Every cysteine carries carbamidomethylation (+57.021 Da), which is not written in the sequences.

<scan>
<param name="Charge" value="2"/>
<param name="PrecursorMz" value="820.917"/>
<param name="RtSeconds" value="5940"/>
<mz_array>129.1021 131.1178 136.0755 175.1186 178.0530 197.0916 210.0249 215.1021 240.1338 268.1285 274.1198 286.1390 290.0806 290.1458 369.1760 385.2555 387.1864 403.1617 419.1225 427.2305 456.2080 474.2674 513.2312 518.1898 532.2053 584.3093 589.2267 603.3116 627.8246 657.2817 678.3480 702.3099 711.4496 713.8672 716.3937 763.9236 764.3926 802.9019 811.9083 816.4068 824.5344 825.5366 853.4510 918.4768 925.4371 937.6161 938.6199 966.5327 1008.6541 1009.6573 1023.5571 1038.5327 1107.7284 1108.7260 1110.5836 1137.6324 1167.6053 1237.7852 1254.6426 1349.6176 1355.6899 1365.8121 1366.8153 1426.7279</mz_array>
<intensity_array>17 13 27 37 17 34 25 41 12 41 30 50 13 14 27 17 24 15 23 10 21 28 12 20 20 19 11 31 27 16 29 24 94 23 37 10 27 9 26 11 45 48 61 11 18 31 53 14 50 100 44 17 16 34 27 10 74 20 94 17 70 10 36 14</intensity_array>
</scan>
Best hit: (ac)-ATATSGSGLHLEAIDR
Certainty: 99%
Modified residues: acetylation on the N-terminus
Calculated mass: 1639.8166 Da
Backbone bonds with an ion: 14 of 15
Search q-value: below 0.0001
Neutral mass: 1639.819 Da
Order not shown by the fragments: A13-I14
Peak assignments: y1 (175.1186), b2-H2O (197.0916), b2 (215.1021), b3-H2O (268.1285), b3 (286.1390), y2 (290.1458), b4-H2O (369.1760), b4 (387.1864), b5-H2O (456.2080), y4 (474.2674), b6-H2O (513.2312), y11++ (584.3093), y5 (603.3116), y12++ (627.8246), b8-H2O (657.2817), y13++ (678.3480), y14++ (713.8672), y6 (716.3937), y15++ (764.3926), prec-H2O++ (811.9083), y7 (853.4510), b10 (925.4371), y8 (966.5327), y9 (1023.5571), y10 (1110.5836), y11 (1167.6053), y12 (1254.6426), y13 (1355.6899), y14 (1426.7279)
Apparently also in the isolation window: ICEEVAIIPTKPLR/2 at m/z 819.97, with b2 (274.1198), y3 (385.2555), b3 (403.1617), b4 (532.2053), b6 (702.3099), y6 (711.4496), y7 (824.5344), y8 (937.6161), y9 (1008.6541), y10 (1107.7284), y12 (1365.8121)

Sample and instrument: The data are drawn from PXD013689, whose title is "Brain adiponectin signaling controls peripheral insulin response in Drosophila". Sample source (organism): Drosophila melanogaster. Experimental condition: material: whole larvae lysate; extract: anti-Myc immunoprecipitation. Protease used: trypsin. Note that the instrument was Q Exactive.